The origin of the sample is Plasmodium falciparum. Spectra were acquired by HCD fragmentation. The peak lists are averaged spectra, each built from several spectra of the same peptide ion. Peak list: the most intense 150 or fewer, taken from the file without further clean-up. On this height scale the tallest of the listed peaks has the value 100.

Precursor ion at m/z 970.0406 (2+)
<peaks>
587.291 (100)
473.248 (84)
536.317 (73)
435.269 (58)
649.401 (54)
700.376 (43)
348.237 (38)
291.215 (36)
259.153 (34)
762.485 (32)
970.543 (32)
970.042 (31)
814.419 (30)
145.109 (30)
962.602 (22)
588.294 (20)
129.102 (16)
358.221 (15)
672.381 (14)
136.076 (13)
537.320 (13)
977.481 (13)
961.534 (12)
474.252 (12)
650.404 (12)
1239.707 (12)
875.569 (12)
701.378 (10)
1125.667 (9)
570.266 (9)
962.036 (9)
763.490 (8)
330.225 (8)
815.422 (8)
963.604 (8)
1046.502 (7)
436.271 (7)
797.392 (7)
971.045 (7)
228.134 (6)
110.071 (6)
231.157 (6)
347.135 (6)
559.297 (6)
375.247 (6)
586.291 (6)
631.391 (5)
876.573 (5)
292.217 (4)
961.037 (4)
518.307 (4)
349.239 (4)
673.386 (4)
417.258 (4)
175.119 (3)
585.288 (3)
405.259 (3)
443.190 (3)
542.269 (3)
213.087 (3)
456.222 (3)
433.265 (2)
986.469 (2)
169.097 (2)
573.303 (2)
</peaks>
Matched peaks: 136.076 imm Y, 145.109 cleaved tag, 228.134 NI internal, 231.157 a1, 259.153 b1, 291.215 y1, 292.217 y1 13C, 330.225 a2, 348.237 y2, 349.239 y2 13C, 358.221 b2, 417.258 y3-18, 435.269 y3, 436.271 y3 13C, 456.222 b3-17, 473.248 b3, 474.252 b3 13C, 518.307 y4-18, 536.317 y4, 537.320 y4 13C, 559.297 a4, 570.266 b4-17, 587.291 b4, 588.294 b4 13C, 631.391 y5-18, 649.401 y5, 650.404 y5 13C, 672.381 a5, 673.386 a5 13C, 700.376 b5, 701.378 b5 13C, 762.485 y6, 763.490 y6 13C, 797.392 b6-17, 814.419 b6, 815.422 b6 13C, 875.569 y7, 876.573 y7 13C, 961.037 precursor-18^2, 961.534 precursor-17^2, 962.036 precursor-17^2 13C, 962.602 y8, 963.604 y8 13C, 970.042 precursor^2, 970.543 precursor^2 13C, 971.045 precursor^2 13C2, 977.481 b7, 1046.502 b8-18, 1125.667 y9, 1239.707 y10
Possible peptides:
1. [iTRAQ4plex]-NVDNINYSLLLTSGK[iTRAQ4plex] 99%
Formula: C80[13C]6H143N21[15N]2O27 | Matched intensity: 94% | Bonds covered: 14 of 14 | Residues the ladder does not order: none